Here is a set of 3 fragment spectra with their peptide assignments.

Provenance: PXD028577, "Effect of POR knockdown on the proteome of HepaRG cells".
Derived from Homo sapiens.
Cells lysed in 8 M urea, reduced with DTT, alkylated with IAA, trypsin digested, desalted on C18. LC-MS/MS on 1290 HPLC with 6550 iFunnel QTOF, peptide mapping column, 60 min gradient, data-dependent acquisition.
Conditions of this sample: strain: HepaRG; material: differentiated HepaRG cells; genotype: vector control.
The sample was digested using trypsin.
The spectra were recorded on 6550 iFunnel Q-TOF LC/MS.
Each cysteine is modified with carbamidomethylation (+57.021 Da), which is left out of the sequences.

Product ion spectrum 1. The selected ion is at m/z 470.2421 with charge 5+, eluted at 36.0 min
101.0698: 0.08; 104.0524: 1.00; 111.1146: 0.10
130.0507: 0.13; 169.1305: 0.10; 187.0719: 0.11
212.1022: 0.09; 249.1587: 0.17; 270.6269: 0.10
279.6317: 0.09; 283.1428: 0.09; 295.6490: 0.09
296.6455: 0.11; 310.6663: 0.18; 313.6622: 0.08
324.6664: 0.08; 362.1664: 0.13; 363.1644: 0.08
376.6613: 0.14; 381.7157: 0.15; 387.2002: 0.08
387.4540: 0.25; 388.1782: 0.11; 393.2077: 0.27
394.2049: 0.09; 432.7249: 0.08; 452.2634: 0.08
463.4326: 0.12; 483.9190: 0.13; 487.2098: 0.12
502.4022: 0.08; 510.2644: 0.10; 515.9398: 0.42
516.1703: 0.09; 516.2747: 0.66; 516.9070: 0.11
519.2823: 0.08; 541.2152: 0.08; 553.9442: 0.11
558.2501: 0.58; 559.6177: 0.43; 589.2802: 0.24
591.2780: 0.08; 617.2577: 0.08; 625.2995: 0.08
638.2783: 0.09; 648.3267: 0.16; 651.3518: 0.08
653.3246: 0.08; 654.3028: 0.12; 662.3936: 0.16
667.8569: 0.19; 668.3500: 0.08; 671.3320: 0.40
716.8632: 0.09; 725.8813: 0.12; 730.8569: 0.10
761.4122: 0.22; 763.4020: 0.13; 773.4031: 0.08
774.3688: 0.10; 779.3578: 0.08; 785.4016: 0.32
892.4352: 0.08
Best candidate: DKENALMPNWLHLPVGYHGR 0.90
Monoisotopic mass: 2346.1692 Da; Precursor error: +2.1 ppm; Species: Homo sapiens
Peak assignments: 104.0524 Imm-M, 212.1022 internal PN, 270.6269 b(5)-H2O++, 279.6317 b(5)++, 393.2077 y(7)++, 487.2098 b(4)+, 515.9398 y(13)+++, 516.2747 y(13)+++ iso1, 541.2152 b(5)-NH3+, 553.9442 b(14)+++, 558.2501 b(5)+, 559.6177 y(14)+++, 589.2802 y(5)+, 591.2780 b(10)-H2O++, 648.3267 internal PNWLH, 653.3246 b(6)-H2O+, 654.3028 b(6)-NH3+, 667.8569 y(11)++, 671.3320 b(6)+, 773.4031 y(13)++, 785.4016 y(7)+

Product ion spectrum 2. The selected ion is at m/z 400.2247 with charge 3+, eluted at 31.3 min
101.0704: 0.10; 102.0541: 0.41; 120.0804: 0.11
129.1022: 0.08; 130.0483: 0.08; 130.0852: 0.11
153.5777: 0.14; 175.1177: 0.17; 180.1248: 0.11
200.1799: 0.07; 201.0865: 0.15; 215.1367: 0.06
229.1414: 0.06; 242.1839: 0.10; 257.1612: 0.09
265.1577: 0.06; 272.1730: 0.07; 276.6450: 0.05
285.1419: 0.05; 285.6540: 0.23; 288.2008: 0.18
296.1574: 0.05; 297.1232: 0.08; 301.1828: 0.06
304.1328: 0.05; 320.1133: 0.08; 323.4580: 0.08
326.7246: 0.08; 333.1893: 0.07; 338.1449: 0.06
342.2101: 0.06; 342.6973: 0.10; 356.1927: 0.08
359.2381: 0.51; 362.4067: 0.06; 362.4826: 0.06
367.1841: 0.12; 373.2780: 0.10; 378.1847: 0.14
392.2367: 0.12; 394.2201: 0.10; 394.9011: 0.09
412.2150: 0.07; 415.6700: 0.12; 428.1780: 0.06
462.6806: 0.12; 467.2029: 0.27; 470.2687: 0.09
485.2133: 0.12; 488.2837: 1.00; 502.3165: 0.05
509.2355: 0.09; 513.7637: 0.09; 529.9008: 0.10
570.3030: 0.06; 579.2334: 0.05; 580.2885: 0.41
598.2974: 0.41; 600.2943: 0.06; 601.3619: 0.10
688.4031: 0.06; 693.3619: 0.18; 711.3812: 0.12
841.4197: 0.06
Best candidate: EAHFLLEALR 0.99
Monoisotopic mass: 1197.6506 Da; Precursor error: +1.4 ppm; Species: Homo sapiens
Peak assignments: 102.0541 a(1)+, 120.0804 Imm-F, 175.1177 y(1)+, 180.1248 y(3)++, 201.0865 b(2)+, 288.2008 y(2)+, 301.1828 y(5)++, 338.1449 b(3)+, 342.2101 y(3)-NH3+, 356.1927 b(6)++, 359.2381 y(3)+, 394.2201 precursor-H2O+++, 467.2029 b(4)-H2O+, 470.2687 y(4)-H2O+, 485.2133 b(4)+, 488.2837 y(4)+, 570.3030 a(5)+, 580.2885 b(5)-H2O+, 598.2974 b(5)+, 601.3619 y(5)+, 693.3619 b(6)-H2O+, 711.3812 b(6)+

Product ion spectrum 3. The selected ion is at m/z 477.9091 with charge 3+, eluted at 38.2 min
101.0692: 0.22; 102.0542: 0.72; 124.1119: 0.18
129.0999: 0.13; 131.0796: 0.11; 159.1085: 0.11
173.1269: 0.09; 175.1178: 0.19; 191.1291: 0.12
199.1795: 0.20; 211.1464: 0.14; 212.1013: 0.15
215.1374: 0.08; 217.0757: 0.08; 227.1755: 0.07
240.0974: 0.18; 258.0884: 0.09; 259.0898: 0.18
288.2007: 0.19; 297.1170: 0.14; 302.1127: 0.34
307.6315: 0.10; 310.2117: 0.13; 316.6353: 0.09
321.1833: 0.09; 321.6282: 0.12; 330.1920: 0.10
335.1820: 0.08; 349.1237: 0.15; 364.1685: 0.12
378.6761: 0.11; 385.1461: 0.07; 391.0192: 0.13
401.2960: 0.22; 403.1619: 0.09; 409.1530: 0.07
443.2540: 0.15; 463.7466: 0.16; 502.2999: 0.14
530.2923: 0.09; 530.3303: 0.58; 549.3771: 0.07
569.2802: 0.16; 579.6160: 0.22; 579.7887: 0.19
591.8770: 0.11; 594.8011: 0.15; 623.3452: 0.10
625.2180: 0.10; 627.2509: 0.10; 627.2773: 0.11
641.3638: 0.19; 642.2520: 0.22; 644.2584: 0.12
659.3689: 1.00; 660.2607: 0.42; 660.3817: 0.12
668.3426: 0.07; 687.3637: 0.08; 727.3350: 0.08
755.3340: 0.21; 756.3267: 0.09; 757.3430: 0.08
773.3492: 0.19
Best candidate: EQWDTIEELIR 0.99
Monoisotopic mass: 1430.7042 Da; Precursor error: +0.9 ppm; Species: Homo sapiens
Peak assignments: 101.0692 Imm-Q, 102.0542 a(1)+, 175.1178 y(1)+, 199.1795 internal LI-CO, 215.1374 internal TI, 227.1755 internal LI, 240.0974 b(2)-H2O+, 259.0898 internal EE, 288.2007 y(2)+, 302.1127 internal WD, 321.1833 y(5)-H2O++, 330.1920 y(5)++, 403.1619 internal WDT, 530.3303 y(4)+, 641.3638 y(5)-H2O+, 642.2520 b(5)-H2O+, 659.3689 y(5)+, 660.2607 b(5)+, 755.3340 b(6)-H2O+, 756.3267 b(6)-NH3+, 773.3492 b(6)+